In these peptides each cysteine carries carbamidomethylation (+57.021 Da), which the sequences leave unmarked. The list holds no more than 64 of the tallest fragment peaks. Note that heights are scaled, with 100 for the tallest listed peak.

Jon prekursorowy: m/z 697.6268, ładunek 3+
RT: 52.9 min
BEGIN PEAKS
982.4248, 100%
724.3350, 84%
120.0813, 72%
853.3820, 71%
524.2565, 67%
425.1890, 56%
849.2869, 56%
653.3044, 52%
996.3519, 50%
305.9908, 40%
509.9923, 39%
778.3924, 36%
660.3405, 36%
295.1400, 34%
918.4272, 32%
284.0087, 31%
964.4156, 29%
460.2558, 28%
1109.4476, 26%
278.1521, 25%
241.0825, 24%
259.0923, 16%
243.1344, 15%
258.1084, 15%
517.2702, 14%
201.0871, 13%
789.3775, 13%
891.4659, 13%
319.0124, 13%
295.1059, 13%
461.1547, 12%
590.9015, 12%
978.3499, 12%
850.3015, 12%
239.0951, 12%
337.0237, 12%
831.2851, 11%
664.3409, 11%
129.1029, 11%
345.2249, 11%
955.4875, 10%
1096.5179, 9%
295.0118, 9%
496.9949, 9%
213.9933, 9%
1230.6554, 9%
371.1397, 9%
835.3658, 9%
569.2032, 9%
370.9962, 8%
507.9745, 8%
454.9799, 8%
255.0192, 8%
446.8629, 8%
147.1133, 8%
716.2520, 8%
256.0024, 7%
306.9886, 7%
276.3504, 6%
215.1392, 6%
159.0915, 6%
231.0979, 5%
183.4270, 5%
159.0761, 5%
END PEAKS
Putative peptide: EGAMSEEDFIEEAEVM[Oxidation]MK
Confidence: fairly confident
Close rivals: EGAMSEEDFIEEAEVMM[Oxidation]K (doubtful)
The peaks do not settle the modification site.
PTMs: oxidation on M16
Molecular formula: C86H135N19O35S3
Monoisotopic mass: 2089.8530 Da
Precursor error: +2.7 ppm
Explained intensity: 69%
Taxon: Homo sapiens
Neutral mass: 2089.859 Da
Stretches of unproven order: E1-A3, M4-D8
Peak labels (top candidate): 982.4248 y8, 724.3350 y6, 120.0813 Imm-F, 853.3820 y7, 524.2565 y4, 425.1890 y3, 849.2869 b8, 653.3044 y5, 996.3519 b9, 660.3405 y6-CH4SO, 918.4272 y8-CH4SO, 964.4156 y8-H2O, 460.2558 y4-CH4SO, 1109.4476 b10, 278.1521 y2, 241.0825 internal EE-H2O, 259.0923 internal EE, 243.1344 internal IE, 258.1084 b3, 201.0871 internal EA, 789.3775 y7-CH4SO, 461.1547 internal SEED, 978.3499 b9-H2O, 831.2851 b8-H2O, 129.1029 y1-H2O, 371.1397 b4-H2O, 835.3658 y7-H2O, 147.1133 y1, 716.2520 b7-H2O, 215.1392 internal IE-CO, 231.0979 internal EE-CO, 159.0761 a2

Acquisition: Sample: Homo sapiens. The protease used was trypsin. Acquired with HCD fragmentation.